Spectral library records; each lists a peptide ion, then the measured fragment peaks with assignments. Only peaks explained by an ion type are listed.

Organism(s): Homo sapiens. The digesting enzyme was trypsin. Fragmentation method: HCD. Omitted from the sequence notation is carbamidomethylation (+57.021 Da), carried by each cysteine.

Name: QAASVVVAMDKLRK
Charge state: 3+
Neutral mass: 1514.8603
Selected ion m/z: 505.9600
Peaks
101.071 -> I=176 [a1]
129.102 -> I=999 [y1-H2O]
130.086 -> I=300 [y1-NH3]
147.113 -> I=366 [y1]
183.076 -> I=135 [b2-NH3]
254.114 -> I=112 [b3-NH3]
286.176 -> I=112 [int. SVV]
341.145 -> I=178 [b4-NH3]
416.298 -> I=180 [y3]
431.251 -> I=167 [y7²⁺]
480.787 -> I=165 [y8²⁺]
538.303 -> I=533 [b6-H2O]
544.392 -> I=321 [y4]
659.419 -> I=309 [y5]
790.459 -> I=234 [y6]
861.495 -> I=397 [y7]
960.565 -> I=256 [y8]
END
Estimated probability: 0.99

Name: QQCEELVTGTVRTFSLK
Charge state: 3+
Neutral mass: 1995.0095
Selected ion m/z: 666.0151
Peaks
101.071 -> I=133 [a1]
120.081 -> I=81 [imm F]
129.103 -> I=275 [y1-H2O]
130.087 -> I=196 [y1-NH3]
133.043 -> I=158 [imm C(cam)]
147.113 -> I=264 [y1]
239.114 -> I=55 [b2-H2O]
240.098 -> I=177 [b2-NH3]
257.124 -> I=67 [b2]
260.197 -> I=50 [y2]
290.081 -> I=48 [int. CE]
400.128 -> I=131 [b3-NH3]
555.319 -> I=338 [y10²⁺]
580.640 -> I=78 [y15³⁺]
604.855 -> I=326 [y11²⁺]
660.009 -> I=999 [prec-H2O³⁺]
661.394 -> I=265 [y12²⁺]
725.918 -> I=73 [y13²⁺]
790.431 -> I=183 [y14²⁺]
859.912 -> I=67 [b15-H2O²⁺]
869.381 -> I=48 [b7-H2O]
870.455 -> I=251 [y15²⁺]
1008.568 -> I=56 [y9]
1109.617 -> I=82 [y10]
END
Estimated probability: 0.99

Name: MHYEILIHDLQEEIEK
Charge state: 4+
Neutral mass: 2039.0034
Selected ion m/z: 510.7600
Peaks
110.072 -> I=303 [imm H]
129.103 -> I=190 [y1-H2O]
130.087 -> I=147 [y1-NH3]
147.113 -> I=294 [y1]
215.140 -> I=85 [int. EI-CO]
241.084 -> I=125 [int. EE-H2O]
243.134 -> I=92 [int. EI]
251.151 -> I=221 [int. IH]
253.094 -> I=224 [int. HD]
258.145 -> I=418 [y2-H2O]
259.093 -> I=84 [int. EE]
269.107 -> I=999 [b2]
276.156 -> I=362 [y2]
364.234 -> I=86 [int. LIH]
366.179 -> I=182 [int. IHD]
389.241 -> I=472 [y3]
432.171 -> I=430 [b3]
479.262 -> I=159 [int. LIHD]
494.238 -> I=85 [int. HDLQ]
500.274 -> I=164 [y4-H2O]
518.284 -> I=309 [y4]
533.218 -> I=66 [a4]
561.214 -> I=759 [b4]
561.776 -> I=67 [y9-H2O²⁺]
562.271 -> I=245 [y9-NH3²⁺]
570.783 -> I=276 [y9²⁺]
576.780 -> I=871 [b9²⁺]
618.812 -> I=79 [y10-NH3²⁺]
627.323 -> I=136 [y10²⁺]
629.314 -> I=141 [y5-H2O]
633.324 -> I=304 [b10²⁺]
646.303 -> I=69 [a5]
647.326 -> I=460 [y5]
674.298 -> I=410 [b5]
683.866 -> I=138 [y11²⁺]
697.353 -> I=192 [b11²⁺]
761.873 -> I=67 [b12²⁺]
787.381 -> I=125 [b6]
900.468 -> I=90 [b7]
986.477 -> I=106 [y8-NH3]
1003.497 -> I=87 [y8]
END
Estimated probability: 0.90